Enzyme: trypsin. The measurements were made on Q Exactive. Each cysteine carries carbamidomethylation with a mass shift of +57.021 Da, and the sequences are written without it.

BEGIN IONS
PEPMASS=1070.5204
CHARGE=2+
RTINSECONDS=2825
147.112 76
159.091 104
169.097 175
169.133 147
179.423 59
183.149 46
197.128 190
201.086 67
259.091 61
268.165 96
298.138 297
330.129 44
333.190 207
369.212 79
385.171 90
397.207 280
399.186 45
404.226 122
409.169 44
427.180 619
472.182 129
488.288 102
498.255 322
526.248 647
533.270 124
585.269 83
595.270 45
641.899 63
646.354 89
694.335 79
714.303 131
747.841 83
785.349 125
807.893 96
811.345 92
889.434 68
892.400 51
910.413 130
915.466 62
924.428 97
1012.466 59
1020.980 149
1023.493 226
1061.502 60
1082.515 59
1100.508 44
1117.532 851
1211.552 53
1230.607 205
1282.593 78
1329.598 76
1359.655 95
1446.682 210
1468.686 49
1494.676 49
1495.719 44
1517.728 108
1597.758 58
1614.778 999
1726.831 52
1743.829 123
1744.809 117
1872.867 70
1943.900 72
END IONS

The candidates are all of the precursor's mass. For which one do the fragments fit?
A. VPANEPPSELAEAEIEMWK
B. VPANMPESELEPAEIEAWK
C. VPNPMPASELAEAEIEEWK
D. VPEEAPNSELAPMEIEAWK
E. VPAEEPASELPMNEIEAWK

Option E. Per candidate, the matched b and y ions number 7 for A, 11 for B, 5 for C, 13 for D and 25 for E.

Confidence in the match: near certain
Marked peaks:
ion	m/z
y1 +K	147.112
y2 +W	333.190
y3 +A	404.226
y4 +E	533.270
y5 +I	646.354
y7 +NE	889.434
y9 +PM	1117.532
y10 +L	1230.607
y11 +E	1359.655
y12 +S	1446.682
y13 +A	1517.728
y14 +P	1614.778
y14^2+	807.893
y15 +E	1743.829
y16 +E	1872.867
y17 +A	1943.900
y18^2+ +P	1020.980
b2 +VP	197.128
b3 +A	268.165
b4 +E	397.207
b5 +E	526.248
b7 +PA	694.335
b9 +SE	910.413
b10 +L	1023.493
b14	1494.676
y9-NH3	1100.508
y14-NH3	1597.758
y18-NH3^2+	1012.466
b9-H2O	892.400
a2	169.133
a4	369.212
a5	498.255
parent-H2O^2+	1061.502
int PA	169.097
int AE	201.086
int EE	259.091
int PAE	298.138
int AEE	330.129
int EPAS	385.171
int PAEE	427.180
int PMNE	472.182
int PMNEI	585.269
int PAEEPA	595.270
W immonium	159.091